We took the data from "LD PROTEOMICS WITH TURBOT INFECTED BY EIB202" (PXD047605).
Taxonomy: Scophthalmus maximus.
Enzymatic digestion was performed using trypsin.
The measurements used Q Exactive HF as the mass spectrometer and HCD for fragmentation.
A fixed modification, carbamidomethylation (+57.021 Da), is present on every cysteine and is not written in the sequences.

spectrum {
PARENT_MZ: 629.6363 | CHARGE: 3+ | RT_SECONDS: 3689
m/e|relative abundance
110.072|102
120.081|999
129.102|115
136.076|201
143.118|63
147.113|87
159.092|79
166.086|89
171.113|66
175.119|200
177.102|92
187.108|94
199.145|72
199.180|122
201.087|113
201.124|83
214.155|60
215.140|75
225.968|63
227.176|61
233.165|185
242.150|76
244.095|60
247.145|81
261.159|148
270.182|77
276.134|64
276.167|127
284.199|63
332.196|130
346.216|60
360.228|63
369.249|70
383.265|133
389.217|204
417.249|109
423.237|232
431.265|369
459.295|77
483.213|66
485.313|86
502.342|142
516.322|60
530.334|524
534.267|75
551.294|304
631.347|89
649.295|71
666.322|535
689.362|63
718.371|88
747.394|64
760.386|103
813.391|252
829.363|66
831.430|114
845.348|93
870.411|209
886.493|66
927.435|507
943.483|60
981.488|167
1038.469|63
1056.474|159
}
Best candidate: LFQLEEAEGGFDQFTR (near certain)
Formula: C85H123N21O28
Monoisotopic mass: 1885.8846 Da
Mass error: +1.3 ppm
Cleavages seen: 13 of 15
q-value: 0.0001
Precursor neutral mass: 1885.887 Da
Order taken from the database: L1-F2, L4-E5
Annotation:
mz,ion
175.119,y1 +R
276.167,y2 +T
423.237,y3 +F
551.294,y4 +Q
666.322,y5 +D
813.391,y6 +F
870.411,y7 +G
927.435,y8 +G
1056.474,y9 +E
261.159,b2 +LF
389.217,b3 +Q
631.347,b5 +LE
760.386,b6 +E
831.430,b7 +A
534.267,y4-NH3
649.295,y5-NH3
1038.469,y9-H2O
233.165,a2
201.087,internal-EA
214.155,internal-QL-CO
242.150,internal-QL
244.095,internal-DQ
276.134,internal-FQ
120.081,immonium F